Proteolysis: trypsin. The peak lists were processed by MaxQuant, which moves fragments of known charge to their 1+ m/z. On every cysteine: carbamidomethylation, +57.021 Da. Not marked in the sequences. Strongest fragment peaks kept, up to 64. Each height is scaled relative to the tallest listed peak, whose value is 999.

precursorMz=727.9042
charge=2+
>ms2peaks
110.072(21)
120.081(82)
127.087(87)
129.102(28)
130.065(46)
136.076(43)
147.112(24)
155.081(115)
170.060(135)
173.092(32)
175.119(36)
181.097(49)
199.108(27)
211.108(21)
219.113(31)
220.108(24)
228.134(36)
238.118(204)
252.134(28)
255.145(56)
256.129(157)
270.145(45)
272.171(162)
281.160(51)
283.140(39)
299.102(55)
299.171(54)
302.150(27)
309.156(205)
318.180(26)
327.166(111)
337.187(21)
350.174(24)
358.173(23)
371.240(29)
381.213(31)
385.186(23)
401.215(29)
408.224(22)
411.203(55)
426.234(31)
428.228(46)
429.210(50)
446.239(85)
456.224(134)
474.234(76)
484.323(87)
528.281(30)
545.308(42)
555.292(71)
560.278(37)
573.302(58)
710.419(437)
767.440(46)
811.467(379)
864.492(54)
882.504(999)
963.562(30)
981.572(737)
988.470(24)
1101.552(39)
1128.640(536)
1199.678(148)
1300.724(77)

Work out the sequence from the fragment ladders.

The uncharged mass of the precursor at m/z 727.9042 (2+) is 1453.794 Da.

From the C-terminus, the y series, with water plus one proton (19.018) as its origin:
y1 175.119: +156.101 = R
y2 272.171: +97.052 = P
y3 371.240: +99.069 = V
y4 484.323: +113.083 = L/I
y6 710.419: +226.096 = a gap that may be E + P (this step gives no order)
y7 811.467: +101.048 = T
y8 882.504: +71.037 = A
y9 981.572: +99.068 = V
y10 1128.640: +147.068 = F
y11 1199.678: +71.038 = A
y12 1300.724: +101.046 = T
Gap from the last y ion to MH+: 154.08 = a gap that may be G + P (this step gives no order)

Stepping through the b ions from the N-terminus, beginning from a proton (1.007):
b2 155.081: +154.074 = a gap that may be G + P (this step gives no order)
b3 256.129: +101.048 = T
b4 327.166: +71.037 = A
b5 474.234: +147.068 = F
b6 573.302: +99.068 = V

Combined: <gap 154.074>TAFVAT<gap 226.096>LVPR. These steps give only the mass of each gap. Leu and Ile weigh the same, so both are written L.

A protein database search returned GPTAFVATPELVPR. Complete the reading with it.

The gap of 154.074 is GP, calculated 154.074.
The gap of 226.096 is PE, calculated 226.095.
Its calculated mass is 1453.793 Da, and the precursor gives 1453.794.

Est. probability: 99%
Marked peaks: imm(F) = 120.081, a2+ = 127.087, b2+ = 155.081, internal TA = 173.092, y1+ = 175.119, internal PT-H2O = 181.097, internal PT = 199.108, internal AF = 219.113, a3+ = 228.134, b3-H2O+ = 238.118, internal PTA-H2O = 252.134, y2-NH3+ = 255.145, b3+ = 256.129, internal PTA = 270.145, y2+ = 272.171, a4+ = 299.171, b4-H2O+ = 309.156, internal AFV = 318.180, b4+ = 327.166, y3+ = 371.240, a5+ = 446.239, b5-H2O+ = 456.224, b5+ = 474.234, y4+ = 484.323, a6+ = 545.308, b6-H2O+ = 555.292, b6+ = 573.302, y6+ = 710.419, y7+ = 811.467, y8-H2O+ = 864.492, y8+ = 882.504, y9-H2O+ = 963.562, y9+ = 981.572, y10+ = 1128.640, y11+ = 1199.678, y12+ = 1300.724